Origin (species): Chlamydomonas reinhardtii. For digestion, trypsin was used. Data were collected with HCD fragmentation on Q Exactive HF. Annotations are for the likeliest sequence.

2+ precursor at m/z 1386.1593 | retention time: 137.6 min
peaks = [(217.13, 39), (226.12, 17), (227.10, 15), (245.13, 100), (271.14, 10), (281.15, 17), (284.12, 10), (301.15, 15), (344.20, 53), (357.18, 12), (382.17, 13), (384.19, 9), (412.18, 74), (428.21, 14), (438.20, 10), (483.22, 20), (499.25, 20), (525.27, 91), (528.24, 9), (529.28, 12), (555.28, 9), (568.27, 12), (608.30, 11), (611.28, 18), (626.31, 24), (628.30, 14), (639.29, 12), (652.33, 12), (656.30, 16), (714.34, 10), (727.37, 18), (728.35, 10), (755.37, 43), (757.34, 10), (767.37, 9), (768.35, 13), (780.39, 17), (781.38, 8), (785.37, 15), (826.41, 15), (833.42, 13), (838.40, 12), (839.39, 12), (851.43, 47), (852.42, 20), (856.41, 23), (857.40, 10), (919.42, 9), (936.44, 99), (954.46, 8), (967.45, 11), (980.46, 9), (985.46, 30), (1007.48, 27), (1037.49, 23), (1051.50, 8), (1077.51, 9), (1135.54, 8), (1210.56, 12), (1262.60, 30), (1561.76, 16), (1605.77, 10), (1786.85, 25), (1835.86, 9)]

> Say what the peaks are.
281.15 is y2+ +VY; 525.27 is y4+ +PF; 839.39 is y7+ +EGQ; 936.44 is y8+ +P; 1007.48 is y9+ +A; 1135.54 is y11+ +GA; 1561.76 is y15+; 1786.85 is y17+ +PQ; 357.18 is b3+ +VEQ; 428.21 is b4+ +A; 499.25 is b5+ +A; 714.34 is b7+ +QS; 785.37 is b8+ +A; 856.41 is b9+ +A; 985.46 is b10+ +E; 1210.56 is b12+ +PQ; 1835.86 is b19+; 919.42 is y8-NH3+; 767.37 is b8-H2O+; 768.35 is b8-NH3+; 838.40 is b9-H2O+; 967.45 is b10-H2O+; 271.14 is internal QAA; 284.12 is internal PEG; 344.20 is internal PFV; 412.18 is internal PEGQ; 438.20 is internal PQPD; 555.28 is internal PDTLGA; 656.30 is internal PEGQPF

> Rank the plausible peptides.
1. VEQAAQSAAEPQPDTLGAAPEGQPFVY - 99%

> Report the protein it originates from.
Ribosomal protein S1 homologue (S1, Q70DX8), residues 410 to 436.

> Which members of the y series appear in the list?
y2, y4, y7, y8, y9, y11, y15 and y17.